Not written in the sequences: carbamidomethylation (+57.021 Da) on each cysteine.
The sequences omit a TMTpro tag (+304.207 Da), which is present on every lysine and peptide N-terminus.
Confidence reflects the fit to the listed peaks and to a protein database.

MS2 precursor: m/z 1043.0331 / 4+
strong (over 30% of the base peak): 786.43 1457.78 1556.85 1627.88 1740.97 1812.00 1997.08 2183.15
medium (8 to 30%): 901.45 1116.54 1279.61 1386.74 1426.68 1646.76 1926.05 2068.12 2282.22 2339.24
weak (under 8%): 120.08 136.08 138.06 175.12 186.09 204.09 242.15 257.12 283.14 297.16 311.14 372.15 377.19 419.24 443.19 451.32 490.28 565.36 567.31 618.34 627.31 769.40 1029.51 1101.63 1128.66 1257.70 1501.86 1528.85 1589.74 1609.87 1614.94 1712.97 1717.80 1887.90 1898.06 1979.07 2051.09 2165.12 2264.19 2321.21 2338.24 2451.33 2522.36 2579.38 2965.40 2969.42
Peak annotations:
imm. F 120.08
imm. Y 136.08
y1 175.12
int AN 186.09
int QI 242.15
int ANA 257.12
int YF-CO 283.14
int PAQ 297.16
int YF 311.14
int NAAD 372.15
y2 377.19
y3 490.28
b2 567.31
y4 618.34
y6-NH3 769.40
y6 786.43
y7 901.45
y8 1029.51
y9 1116.54
b4 1128.66
b5 1257.70
y10 1279.61
b6 1386.74
y11 1426.68
b7 1457.78
a8 1528.85
b8 1556.85
y12 1589.74
b9-H2O 1609.87
b9 1627.88
y13 1646.76
a10 1712.97
y14 1717.80
b10 1740.97
b11 1812.00
y16 1887.90
a12 1898.06
b12 1926.05
b13-H2O 1979.07
b13 1997.08
b14-NH3 2051.09
b14 2068.12
b15-H2O 2165.12
b15 2183.15
b16-H2O 2264.19
b16 2282.22
b17-H2O 2321.21
b17 2339.24
Proposed peptide: FDKEEEAVAIANAADVGLAGYFYSQDPAQIW[+15.9949]R (0.90)
Modifications: oxidation on W31 | Theoretical neutral mass: 4168.1039 Da | Matched intensity: 94% | Cleavages seen: 28 of 31 | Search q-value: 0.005 | Order not shown by the fragments: F1-D2, K3-E4, P27-A28

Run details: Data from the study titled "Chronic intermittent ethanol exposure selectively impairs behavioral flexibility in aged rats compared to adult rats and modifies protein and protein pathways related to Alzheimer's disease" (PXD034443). Sample from Rattus norvegicus. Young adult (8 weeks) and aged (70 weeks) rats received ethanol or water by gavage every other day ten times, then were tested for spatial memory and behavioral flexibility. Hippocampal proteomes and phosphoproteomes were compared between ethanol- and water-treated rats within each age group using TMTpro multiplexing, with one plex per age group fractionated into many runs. The digesting enzyme was trypsin. The data come from Q Exactive HF.